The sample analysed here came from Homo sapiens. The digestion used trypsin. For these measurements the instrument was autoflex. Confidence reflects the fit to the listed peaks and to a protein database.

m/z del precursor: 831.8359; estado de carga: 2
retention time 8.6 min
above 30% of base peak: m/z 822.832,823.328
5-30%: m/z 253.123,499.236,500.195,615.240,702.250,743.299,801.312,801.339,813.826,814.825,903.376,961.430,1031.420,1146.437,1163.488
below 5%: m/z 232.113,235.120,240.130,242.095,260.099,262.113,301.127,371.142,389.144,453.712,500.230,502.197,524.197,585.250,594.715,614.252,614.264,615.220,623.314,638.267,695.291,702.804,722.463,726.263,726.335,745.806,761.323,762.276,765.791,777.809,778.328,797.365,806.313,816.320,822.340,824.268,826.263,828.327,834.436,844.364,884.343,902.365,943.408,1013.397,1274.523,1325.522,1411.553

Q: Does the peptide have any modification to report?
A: Yes, this peptide carries carbamidomethylation on C11.

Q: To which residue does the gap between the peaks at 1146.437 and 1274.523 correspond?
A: The two peaks differ by 128.086; this matches lysine (K), residue mass 128.095.

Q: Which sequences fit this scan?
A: QMEKDETVSDC[+57.0215]SPH
P(correct): 0.99

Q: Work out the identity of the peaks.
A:
232.113,a2
235.120,y2-18
242.095,b2-18
371.142,b3-18
389.144,b3
499.236,b4-18
500.195,y4
614.264,b5-18
615.220,y5
615.240,b5-17
702.250,y6
743.299,b6-18
745.806,b13-17^2
761.323,b6
801.312,y7
822.832,prec-18^2
823.328,prec-17^2
844.364,b7-18
884.343,y8-18
902.365,y8
943.408,b8-18
961.430,b8
1013.397,y9-18
1031.420,y9
1146.437,y10
1163.488,b10
1274.523,y11

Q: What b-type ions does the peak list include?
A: b3, b6, b8 and b10.

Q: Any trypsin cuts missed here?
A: Number missed: 1, directly after K4.

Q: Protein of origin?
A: F-actin-capping protein subunit beta (CAPZB, P47756), residues 196 to 209.

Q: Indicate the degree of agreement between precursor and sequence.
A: The computed m/z is 831.8403; the error is therefore -5.3 ppm.